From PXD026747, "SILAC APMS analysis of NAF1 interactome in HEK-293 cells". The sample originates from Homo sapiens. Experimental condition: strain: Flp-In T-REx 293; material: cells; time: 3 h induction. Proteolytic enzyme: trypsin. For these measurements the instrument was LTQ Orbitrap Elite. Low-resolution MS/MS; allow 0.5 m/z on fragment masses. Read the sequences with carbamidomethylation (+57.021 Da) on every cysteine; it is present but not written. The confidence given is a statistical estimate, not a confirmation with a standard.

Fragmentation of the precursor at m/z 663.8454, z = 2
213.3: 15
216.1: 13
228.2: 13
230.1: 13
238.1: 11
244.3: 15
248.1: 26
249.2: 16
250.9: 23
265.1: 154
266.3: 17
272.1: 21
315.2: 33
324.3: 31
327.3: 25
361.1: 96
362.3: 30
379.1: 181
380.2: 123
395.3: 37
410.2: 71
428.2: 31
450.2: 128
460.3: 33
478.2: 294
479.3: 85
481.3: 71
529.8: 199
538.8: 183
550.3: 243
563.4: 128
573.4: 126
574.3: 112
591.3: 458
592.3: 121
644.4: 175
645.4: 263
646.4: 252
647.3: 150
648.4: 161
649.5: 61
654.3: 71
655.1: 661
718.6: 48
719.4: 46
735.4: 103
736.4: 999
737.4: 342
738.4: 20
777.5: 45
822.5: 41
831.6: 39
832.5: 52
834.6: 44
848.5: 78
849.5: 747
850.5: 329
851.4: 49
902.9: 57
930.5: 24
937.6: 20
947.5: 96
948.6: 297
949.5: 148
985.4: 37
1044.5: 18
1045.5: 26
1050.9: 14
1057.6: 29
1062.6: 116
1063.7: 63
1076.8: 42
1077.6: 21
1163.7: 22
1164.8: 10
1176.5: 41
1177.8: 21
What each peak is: 265.1 y2, 591.3 y5, 777.5 y7, 550.3 b5, 736.4 b7, 1062.6 b10, 1176.5 b11, 573.4 y5-H2O, 832.5 b8-H2O, 1045.5 b10-NH3, 822.5 a8, 655.1 prec-H2O²⁺, 592.3 y5 13C, 737.4 b7 13C, 1063.7 b10 13C
Peptide matches:
1) DFASEVSNVLNK[Label:2H(4)], 70%
2) VQSLYQEVFGR as its M+1 isotope, 15%
Neutral mass: 1325.676 Da